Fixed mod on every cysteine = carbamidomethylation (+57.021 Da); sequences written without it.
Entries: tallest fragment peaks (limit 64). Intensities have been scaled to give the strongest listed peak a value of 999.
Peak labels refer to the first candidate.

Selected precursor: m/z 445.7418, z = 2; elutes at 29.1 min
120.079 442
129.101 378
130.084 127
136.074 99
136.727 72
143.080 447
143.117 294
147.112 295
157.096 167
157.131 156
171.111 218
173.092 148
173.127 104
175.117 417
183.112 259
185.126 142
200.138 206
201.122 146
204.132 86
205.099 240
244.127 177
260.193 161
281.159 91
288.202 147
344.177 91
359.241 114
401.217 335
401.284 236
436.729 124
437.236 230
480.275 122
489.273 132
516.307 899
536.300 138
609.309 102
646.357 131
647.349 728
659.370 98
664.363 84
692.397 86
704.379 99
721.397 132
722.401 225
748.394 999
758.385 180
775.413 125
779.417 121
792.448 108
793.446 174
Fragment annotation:
- y1, 175.117
- y2, 288.202
- y3, 401.284
- y4, 516.307
- y5, 647.349
- y6, 748.394
- b2, 143.080
- b3, 244.127
- y7-H2O++, 401.217
- parent-H2O++, 436.729
- int(AT), 173.092
Peptide matches: {"AATMDLIR": "99%"}
Modifications: none; Theoretical neutral mass: 889.4691 Da; Mass error: -0.1 ppm; Precursor neutral mass: 889.469 Da; Order taken from the database: none

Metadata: Peptides were produced with trypsin as the protease. Fragmentation: HCD; instrument: Orbitrap Exploris 480.